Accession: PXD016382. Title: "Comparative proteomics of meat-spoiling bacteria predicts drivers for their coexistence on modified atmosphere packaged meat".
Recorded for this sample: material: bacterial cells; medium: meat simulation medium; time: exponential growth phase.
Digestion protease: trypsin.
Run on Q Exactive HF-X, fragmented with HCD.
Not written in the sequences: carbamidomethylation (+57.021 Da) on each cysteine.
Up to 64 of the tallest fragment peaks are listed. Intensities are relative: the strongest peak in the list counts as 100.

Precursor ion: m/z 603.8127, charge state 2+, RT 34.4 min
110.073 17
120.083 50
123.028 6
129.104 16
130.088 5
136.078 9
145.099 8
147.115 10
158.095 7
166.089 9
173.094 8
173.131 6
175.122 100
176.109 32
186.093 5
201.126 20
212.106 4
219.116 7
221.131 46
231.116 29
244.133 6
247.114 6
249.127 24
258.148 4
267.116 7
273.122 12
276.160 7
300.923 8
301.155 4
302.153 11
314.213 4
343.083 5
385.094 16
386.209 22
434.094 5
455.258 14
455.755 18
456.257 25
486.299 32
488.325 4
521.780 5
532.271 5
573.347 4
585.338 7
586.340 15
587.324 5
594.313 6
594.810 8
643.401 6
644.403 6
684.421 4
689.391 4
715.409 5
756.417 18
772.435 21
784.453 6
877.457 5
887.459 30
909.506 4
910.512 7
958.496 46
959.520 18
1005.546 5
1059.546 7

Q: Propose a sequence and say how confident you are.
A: FTAN(+0.98)GTQPLEK [0.99]

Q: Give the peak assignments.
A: [(120.083, "Imm-F"), (129.104, "y1-H2O"), (130.088, "y1-NH3"), (147.115, "y1"), (221.131, "a2"), (231.116, "b2-H2O"), (249.127, "b2"), (258.148, "y2-H2O"), (276.160, "y2"), (302.153, "b3-H2O"), (486.299, "y4"), (594.810, "p-H2O 2+"), (715.409, "y6"), (772.435, "y7"), (887.459, "y8"), (958.496, "y9"), (1059.546, "y10")]

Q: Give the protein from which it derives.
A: NAD(P)/FAD-dependent oxidoreductase (RAK27_01100, A0AAW9JRN5, Carnobacterium maltaromaticum), residues 348 to 358.

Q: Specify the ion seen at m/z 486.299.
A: Ion y4 is the peak at m/z 486.299: the last 4 residues (PLEK), charge 1+.

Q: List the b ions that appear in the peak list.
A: b2.

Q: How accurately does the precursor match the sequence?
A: The m/z calculates to 603.8037, so the error is +14.9 ppm.